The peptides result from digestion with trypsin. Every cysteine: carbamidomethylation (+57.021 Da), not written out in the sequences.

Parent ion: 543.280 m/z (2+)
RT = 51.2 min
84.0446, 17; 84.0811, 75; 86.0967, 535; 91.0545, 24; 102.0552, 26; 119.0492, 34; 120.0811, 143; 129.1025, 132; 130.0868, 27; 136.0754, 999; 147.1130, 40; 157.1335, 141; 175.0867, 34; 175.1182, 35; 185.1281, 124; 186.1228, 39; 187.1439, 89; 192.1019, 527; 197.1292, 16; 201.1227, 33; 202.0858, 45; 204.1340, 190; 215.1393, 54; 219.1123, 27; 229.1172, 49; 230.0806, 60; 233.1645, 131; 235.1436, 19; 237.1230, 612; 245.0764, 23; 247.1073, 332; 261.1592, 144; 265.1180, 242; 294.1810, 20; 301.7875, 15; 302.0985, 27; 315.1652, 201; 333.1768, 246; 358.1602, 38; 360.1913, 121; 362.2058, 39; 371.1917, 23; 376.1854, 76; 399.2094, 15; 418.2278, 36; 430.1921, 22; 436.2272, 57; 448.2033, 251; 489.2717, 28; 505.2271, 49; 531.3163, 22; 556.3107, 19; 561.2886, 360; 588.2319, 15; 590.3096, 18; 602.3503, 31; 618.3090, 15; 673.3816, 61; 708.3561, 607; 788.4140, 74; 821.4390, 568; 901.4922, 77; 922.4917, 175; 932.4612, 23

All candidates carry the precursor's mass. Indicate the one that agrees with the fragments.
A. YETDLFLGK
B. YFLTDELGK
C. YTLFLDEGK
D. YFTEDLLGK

It's C: YTLFLDEGK. Matching the b and y ions to the spectrum gives 3 for A, 4 for B, 9 for C and 3 for D.

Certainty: 0.99
Ions assigned: {"84.0446": "imm. E-H2O", "84.0811": "imm. K-NH3", "86.0967": "imm. L/I", "102.0552": "imm. E", "120.0811": "imm. F", "129.1025": "y1-H2O", "130.0868": "y1-NH3", "136.0754": "imm. Y", "147.1130": "y1", "186.1228": "y2-H2O", "187.1439": "internal TL-CO", "197.1292": "internal TL-H2O", "201.1227": "internal LD-CO", "204.1340": "y2", "215.1393": "internal TL", "229.1172": "internal LD", "233.1645": "internal LF-CO", "237.1230": "a2", "245.0764": "internal DE", "247.1073": "b2-H2O", "261.1592": "internal LF", "265.1180": "b2", "302.0985": "internal DEG", "315.1652": "y3-H2O", "333.1768": "y3", "358.1602": "internal LDE", "360.1913": "b3-H2O", "362.2058": "internal TLF", "376.1854": "internal FLD", "430.1921": "y4-H2O", "448.2033": "y4", "489.2717": "internal LFLD", "505.2271": "internal FLDE", "561.2886": "y5", "708.3561": "y6", "821.4390": "y7", "922.4917": "y8"}